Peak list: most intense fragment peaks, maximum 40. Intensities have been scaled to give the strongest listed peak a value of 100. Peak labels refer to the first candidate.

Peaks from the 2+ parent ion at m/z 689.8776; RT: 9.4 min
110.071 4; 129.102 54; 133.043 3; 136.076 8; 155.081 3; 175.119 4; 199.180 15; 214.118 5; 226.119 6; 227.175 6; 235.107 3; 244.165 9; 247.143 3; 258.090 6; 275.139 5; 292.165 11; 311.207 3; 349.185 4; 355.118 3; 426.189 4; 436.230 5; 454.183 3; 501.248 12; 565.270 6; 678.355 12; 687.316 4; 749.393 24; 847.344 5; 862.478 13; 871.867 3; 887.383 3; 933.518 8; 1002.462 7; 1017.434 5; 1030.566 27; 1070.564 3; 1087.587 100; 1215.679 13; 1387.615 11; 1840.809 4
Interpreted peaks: y10 = 1087.59, y9 = 1030.57, y6 = 749.39, y11 = 1215.68, y7 = 862.48, y5 = 678.36, b2 = 292.17, y8 = 933.52, imm. Y = 136.08, y4 = 565.27, internal GPA = 226.12, y3 = 436.23, b2-NH3 = 275.14, y1 = 175.12, b3 = 349.19, internal GP = 155.08, y10-NH3 = 1070.56
Top candidate: YKGPALALEFNR
ID confidence: 99%
Modified residues: none | Theoretical neutral mass: 1377.7405 Da | Share of listed intensity explained: 59% | Bonds covered: 10 of 11 | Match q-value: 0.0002 | Measured neutral mass: 1377.741 Da | Residues the ladder does not order: F10-N11
Probable second peptide in the scan: LLVC(+57.02)GHPC(+57.02)IGLC(+57.02)GEPC(+57.02)PK [z=3] - b2 = 227.18, y2 = 244.17, y4 = 501.25, y6 = 687.32, y7 = 847.34, y12 = 1387.62

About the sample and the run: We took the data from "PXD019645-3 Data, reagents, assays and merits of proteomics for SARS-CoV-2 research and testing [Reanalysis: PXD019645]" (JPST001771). The sample: material: cells. Protease for the digest: trypsin. Spectrometer: Orbitrap Fusion Lumos.